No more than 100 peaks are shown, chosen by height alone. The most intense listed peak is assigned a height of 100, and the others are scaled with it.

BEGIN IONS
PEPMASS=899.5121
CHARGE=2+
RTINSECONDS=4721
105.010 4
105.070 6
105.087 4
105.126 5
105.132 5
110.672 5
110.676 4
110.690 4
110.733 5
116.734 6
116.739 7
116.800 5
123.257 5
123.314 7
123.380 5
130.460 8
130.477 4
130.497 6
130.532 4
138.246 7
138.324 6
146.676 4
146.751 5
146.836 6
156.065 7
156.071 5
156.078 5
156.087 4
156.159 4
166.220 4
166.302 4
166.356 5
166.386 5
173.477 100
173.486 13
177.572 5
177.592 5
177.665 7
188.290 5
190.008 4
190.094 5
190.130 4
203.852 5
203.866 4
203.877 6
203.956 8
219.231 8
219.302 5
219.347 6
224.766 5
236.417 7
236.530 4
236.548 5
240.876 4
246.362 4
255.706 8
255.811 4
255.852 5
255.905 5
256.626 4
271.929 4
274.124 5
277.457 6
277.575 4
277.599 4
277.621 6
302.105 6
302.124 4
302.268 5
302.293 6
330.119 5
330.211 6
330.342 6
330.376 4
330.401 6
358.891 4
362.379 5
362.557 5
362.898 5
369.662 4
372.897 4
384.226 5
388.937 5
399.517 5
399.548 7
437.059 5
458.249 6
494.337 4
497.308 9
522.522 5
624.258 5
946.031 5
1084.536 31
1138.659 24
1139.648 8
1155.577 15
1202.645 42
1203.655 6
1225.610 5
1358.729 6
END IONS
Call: IVAGVGVPQVTAIM[Oxidation]EAVK [tentative]
Neutral mass: 1797.010 Da
Marked peaks: 1202.65 y11, 1358.73 y13, 497.31 b6, 1203.66 y11 isotope

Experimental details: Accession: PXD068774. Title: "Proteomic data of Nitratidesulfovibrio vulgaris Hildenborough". In terms of species, the sample is from Nitratidesulfovibrio vulgaris str. Hildenborough. Conditions of this sample: strain: Hildenborough DSM 644; material: whole cell pellet; treatment: no sulfamethoxazole; dose: 0 µM; medium: hydrogen, acetate, sulfate; time: day 31, late stationary phase; extract: tryptic digest of crude extract. Protein cleavage by trypsin. Spectra from Orbitrap Fusion, fragmentation method HCD.